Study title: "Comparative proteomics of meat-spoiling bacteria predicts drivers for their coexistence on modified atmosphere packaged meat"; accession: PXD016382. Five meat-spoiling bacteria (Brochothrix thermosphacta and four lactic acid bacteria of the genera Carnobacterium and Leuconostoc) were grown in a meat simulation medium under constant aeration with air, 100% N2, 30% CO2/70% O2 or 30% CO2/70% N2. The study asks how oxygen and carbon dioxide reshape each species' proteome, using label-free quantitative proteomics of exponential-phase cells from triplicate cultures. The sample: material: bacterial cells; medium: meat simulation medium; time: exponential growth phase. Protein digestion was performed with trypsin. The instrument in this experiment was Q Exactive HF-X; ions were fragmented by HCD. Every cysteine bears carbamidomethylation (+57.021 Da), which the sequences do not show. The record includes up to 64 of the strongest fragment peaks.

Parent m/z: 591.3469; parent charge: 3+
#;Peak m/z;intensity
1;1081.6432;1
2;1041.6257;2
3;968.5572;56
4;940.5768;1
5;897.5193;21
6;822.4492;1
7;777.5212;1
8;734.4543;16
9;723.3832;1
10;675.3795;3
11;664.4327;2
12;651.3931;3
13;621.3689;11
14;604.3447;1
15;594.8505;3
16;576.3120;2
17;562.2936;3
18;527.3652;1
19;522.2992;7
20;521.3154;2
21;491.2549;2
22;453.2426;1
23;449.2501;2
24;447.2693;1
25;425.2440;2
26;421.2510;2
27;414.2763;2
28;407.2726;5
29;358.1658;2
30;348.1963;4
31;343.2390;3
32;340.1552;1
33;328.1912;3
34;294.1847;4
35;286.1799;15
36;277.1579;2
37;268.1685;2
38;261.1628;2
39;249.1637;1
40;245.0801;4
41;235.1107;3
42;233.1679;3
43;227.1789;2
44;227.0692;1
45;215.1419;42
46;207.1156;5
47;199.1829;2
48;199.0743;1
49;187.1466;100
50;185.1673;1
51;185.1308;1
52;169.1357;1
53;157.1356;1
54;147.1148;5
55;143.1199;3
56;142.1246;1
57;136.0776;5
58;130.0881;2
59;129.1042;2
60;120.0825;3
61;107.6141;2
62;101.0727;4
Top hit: EDLILFTYLHLAPVK
Confidence in the match: very likely
Theoretical neutral mass: 1770.9920 Da
Share of listed intensity explained: 11%
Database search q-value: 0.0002
Neutral mass: 1771.019 Da
Peak annotations: imm. F at 120.0825; y(1)-H2O at 129.1042; y(1)-NH3 at 130.0881; imm. Y at 136.0776; y(1) at 147.1148; b(2)-H2O at 227.0692; b(2) at 245.0801; b(3)-H2O at 340.1552; y(3) at 343.2390; b(3) at 358.1658; y(4) at 414.2763; b(4)-H2O at 453.2426; y(9) 2+ at 521.3154; y(5) at 527.3652; y(10) 2+ at 594.8505; y(11) 2+ at 651.3931; y(8) at 940.5768; y(9) at 1041.6257
Likely co-fragmented peptide: TLAYLVDLFK/2 at m/z 591.85, with b(2) at 215.1419; b(3) at 286.1799; y(2) at 294.1847; y(3) at 407.2726; y(4) at 522.2992; y(5) at 621.3689; y(6) at 734.4543; y(7) at 897.5193; y(8) at 968.5572; y(9) at 1081.6432